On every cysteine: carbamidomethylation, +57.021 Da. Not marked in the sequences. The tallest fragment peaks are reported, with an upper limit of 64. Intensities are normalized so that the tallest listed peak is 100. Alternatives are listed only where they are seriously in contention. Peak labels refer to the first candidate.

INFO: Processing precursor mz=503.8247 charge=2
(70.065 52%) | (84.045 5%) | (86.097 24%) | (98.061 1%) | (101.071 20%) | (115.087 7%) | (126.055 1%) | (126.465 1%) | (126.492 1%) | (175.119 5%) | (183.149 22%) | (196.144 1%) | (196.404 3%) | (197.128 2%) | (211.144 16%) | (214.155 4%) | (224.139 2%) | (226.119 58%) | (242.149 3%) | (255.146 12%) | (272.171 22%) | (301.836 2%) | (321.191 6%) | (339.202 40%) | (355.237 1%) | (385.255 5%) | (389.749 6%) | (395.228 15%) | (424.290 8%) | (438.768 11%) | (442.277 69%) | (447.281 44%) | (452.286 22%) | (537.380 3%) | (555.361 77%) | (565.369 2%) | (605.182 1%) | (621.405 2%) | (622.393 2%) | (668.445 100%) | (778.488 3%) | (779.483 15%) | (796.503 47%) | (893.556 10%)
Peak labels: 175.119 -> y(1); 272.171 -> y(2); 385.255 -> y(3); 442.277 -> y(4); 555.361 -> y(5); 668.445 -> y(6); 796.503 -> y(7); 893.556 -> y(8); 447.281 -> y(8) 2+; 211.144 -> b(2); 339.202 -> b(3); 452.286 -> b(4); 565.369 -> b(5); 622.393 -> b(6); 255.146 -> y(2)-NH3; 779.483 -> y(7)-NH3; 438.768 -> y(8)-NH3 2+; 321.191 -> b(3)-H2O; 183.149 -> a(2); 424.290 -> a(4); 214.155 -> internal QL-CO; 226.119 -> internal PQ; 242.149 -> internal QL; 70.065 -> immonium P; 84.045 -> immonium Q-NH3; 86.097 -> immonium L/I; 101.071 -> immonium Q
First choice: LPQLIGIPR - almost certain, 99%
PTMs: none | Molecular formula: C47H83N13O11 | Calculated monoisotopic mass: 1005.6335 Da | Precursor mass error: +1.3 ppm | Explained intensity: 93% | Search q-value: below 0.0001 | Taxon: Sordaria macrospora | Observed mass: 1005.635 Da | Residues the ladder does not order: none

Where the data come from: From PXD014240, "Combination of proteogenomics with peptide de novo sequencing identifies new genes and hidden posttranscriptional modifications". In terms of species, the sample is from Sordaria macrospora. Experimental condition: strain: R19027 (wild type); genotype: wild type; genome: PRJNA391581; material: mycelium; time: 7 days; medium: BMM liquid medium; method: trypsin digestion, pH 8. The protease here was trypsin.